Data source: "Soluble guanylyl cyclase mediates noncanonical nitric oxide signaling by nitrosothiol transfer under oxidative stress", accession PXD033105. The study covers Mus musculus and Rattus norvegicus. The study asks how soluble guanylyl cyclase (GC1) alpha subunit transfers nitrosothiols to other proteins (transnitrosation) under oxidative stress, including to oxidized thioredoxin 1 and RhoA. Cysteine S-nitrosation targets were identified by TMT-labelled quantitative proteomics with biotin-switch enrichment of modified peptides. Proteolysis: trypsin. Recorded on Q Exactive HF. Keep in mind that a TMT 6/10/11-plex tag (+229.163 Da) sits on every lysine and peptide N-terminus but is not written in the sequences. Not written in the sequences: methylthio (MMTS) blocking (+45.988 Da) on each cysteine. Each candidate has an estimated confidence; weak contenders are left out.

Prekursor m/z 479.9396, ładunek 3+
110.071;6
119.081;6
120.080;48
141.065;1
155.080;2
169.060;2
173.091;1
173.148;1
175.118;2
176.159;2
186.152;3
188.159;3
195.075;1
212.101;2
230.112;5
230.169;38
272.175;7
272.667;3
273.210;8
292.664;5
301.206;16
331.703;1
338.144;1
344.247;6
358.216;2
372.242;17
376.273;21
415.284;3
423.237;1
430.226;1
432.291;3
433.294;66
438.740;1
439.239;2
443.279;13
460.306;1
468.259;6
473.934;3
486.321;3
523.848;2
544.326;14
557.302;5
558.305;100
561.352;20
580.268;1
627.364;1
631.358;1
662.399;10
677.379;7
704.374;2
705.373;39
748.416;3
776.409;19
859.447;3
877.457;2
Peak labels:
  376.273 y1 +K
  433.294 y2 +G
  561.352 y3 +Q
  662.399 y4 +T
  331.703 y4(2+)
  301.206 b1 +A
  372.242 b2 +A
  443.279 b3 +A
  558.305 b4 +D
  705.373 b5 +F
  776.409 b6 +A
  877.457 b7 +T
  544.326 y3-17
  272.667 y3-17(2+)
  358.216 y5-18(2+)
  859.447 b7-18
  273.210 a1
  344.247 a2
  415.284 a3
  677.379 a5
  748.416 a6
  473.934 precursor-18(3+)
  155.080 int(AT-18)
  173.091 int(AT)
  212.101 int(TQ-18)
  230.112 int(TQ)
  120.080 imm F
  230.169 cleaved tag
Possible sequences:
1. AAADFATQGK, 99%
Calculated mass: 1436.8029 Da
Cleavages seen: 9 of 9
Source protein: [F-actin]-monooxygenase MICAL1 (Mical1, D3ZBP4)
Protein positions: 336-345
Measured neutral mass: 1436.797 Da